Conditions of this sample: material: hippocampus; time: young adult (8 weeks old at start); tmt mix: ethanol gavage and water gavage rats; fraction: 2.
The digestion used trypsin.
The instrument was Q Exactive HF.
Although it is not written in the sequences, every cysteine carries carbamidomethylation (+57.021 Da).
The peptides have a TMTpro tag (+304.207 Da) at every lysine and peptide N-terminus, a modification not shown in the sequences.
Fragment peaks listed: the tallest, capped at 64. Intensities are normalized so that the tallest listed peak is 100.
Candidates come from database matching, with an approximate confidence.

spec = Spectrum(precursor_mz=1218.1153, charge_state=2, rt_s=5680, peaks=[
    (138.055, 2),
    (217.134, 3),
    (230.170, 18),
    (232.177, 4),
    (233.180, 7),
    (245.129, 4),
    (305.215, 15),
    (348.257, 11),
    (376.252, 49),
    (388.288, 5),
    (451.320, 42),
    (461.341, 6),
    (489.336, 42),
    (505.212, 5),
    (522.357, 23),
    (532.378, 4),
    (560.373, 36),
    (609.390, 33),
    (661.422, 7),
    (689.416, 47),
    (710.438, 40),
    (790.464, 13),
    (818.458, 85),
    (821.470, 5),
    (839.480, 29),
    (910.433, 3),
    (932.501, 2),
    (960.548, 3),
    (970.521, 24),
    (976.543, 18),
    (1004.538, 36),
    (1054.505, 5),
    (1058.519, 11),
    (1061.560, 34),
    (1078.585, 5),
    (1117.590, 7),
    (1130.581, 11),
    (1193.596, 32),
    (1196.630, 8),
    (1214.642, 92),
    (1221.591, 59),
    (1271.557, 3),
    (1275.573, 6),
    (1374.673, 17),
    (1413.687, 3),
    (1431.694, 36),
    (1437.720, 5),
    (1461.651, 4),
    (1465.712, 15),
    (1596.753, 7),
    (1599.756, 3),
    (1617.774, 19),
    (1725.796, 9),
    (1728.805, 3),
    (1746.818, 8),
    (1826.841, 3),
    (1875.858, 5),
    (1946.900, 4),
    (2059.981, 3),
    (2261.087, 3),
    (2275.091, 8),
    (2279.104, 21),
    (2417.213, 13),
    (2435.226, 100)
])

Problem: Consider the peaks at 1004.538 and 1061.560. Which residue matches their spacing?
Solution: Observed difference: 57.022. Matching residue: glycine (G). Residue mass: 57.021.

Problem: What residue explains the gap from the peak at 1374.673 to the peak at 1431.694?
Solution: The distance between the peaks is 57.021, which fits the residue mass of glycine (G), 57.021.

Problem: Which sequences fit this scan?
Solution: ALAEEWGCPFMETSAK, 0.99

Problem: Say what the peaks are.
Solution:
precursor: 2435.23
y8: 1214.64
b5: 818.46
b8: 1221.59
b1: 376.25
b4: 689.42
y1: 451.32
b2: 489.34
y4: 710.44
y10: 1431.69
b6: 1004.54
b3: 560.37
b7: 1061.56
y3: 609.39
a8: 1193.60
y5: 839.48
y6: 970.52
y2: 522.36
y11: 1617.77
a6: 976.54
y9: 1374.67
whole tag: 305.22
b10: 1465.71
a5: 790.46
a1: 348.26
b12: 1725.80
y12: 1746.82
y8-H2O: 1196.63
a4: 661.42
b11: 1596.75
y7: 1117.59
a2: 461.34
a10: 1437.72
y5-H2O: 821.47
y13: 1875.86
int PFME: 505.21
y14: 1946.90
a3: 532.38
int PF: 245.13
int PF-CO: 217.13
b13: 1826.84
y10-H2O: 1413.69
y15: 2059.98
y12-H2O: 1728.81
y11-H2O: 1599.76

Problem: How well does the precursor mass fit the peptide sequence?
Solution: The error is +0.1 ppm relative to the theoretical m/z of 1218.1152.

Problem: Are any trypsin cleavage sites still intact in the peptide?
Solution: Missed sites: 0.

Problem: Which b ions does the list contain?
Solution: b1, b2, b3, b4, b5, b6, b7, b8, b10, b11, b12 and b13.